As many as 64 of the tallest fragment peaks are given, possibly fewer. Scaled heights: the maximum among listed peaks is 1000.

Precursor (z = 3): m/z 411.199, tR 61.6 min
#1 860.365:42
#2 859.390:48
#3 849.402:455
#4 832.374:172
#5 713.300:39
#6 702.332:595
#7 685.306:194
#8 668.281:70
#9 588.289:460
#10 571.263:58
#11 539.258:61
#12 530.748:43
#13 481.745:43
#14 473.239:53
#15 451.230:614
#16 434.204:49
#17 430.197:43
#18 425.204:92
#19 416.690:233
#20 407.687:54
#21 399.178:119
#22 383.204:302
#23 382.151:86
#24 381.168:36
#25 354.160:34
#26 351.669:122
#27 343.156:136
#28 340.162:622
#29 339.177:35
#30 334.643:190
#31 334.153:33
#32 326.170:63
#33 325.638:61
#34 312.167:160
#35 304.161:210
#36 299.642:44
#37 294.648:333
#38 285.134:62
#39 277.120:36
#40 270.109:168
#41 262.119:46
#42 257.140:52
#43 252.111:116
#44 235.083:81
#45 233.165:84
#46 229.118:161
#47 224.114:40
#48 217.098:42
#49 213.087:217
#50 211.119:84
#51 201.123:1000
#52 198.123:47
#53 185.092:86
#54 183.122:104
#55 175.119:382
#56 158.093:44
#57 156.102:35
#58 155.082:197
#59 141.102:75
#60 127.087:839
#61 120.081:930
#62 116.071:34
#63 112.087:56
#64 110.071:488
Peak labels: 175.119 -> y1+ +R; 304.161 -> y2+ +E; 451.230 -> y3+ +F; 588.289 -> y4+ +H; 294.648 -> y4++; 702.332 -> y5+ +N; 351.669 -> y5++; 849.402 -> y6+ +F; 425.204 -> y6++; 481.745 -> y7++ +L; 539.258 -> y8++ +D; 155.082 -> b2+ +GP; 270.109 -> b3+ +D; 158.093 -> y1-NH3+; 434.204 -> y3-NH3+; 571.263 -> y4-NH3+; 685.306 -> y5-NH3+; 343.156 -> y5-NH3++; 832.374 -> y6-NH3+; 416.690 -> y6-NH3++; 530.748 -> y8-NH3++; 127.087 -> a2+; 185.092 -> int. PD-CO; 201.123 -> int. DL-CO; 213.087 -> int. PD; 224.114 -> int. NH-CO; 229.118 -> int. DL; 252.111 -> int. NH; 257.140 -> int. HF-CO; 262.119 -> int. FN; 277.120 -> int. FE; 285.134 -> int. HF; 326.170 -> int. PDL; 399.178 -> int. FNH; 473.239 -> int. PDLF; 110.071 -> imm. H; 112.087 -> imm. R-NH3; 120.081 -> imm. F
Leading candidate: GPDLFNHFER 0.99
Modified residues: none
Chemical formula: C56H78N16O16
Calculated mass: 1230.5782 Da
Matched intensity: 78%
Cleavages seen: 8 of 9
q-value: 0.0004
Measured neutral mass: 1230.575 Da

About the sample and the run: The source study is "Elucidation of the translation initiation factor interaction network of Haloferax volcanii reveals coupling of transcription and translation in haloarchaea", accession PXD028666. The specimen is from Haloferax volcanii. The study maps the protein-protein interaction network of archaeal translation initiation factors and RNA polymerase subunits in Haloferax volcanii. N-terminally His6-tagged baits were overproduced in deletion or wild-type strains, affinity isolated under high salt, and co-isolated proteins identified by LC-MS/MS, with DHFR-overproducing and empty-vector strains as negative controls, in three biological replicates. The protease here was trypsin. Measured on LTQ Orbitrap Velos (HCD).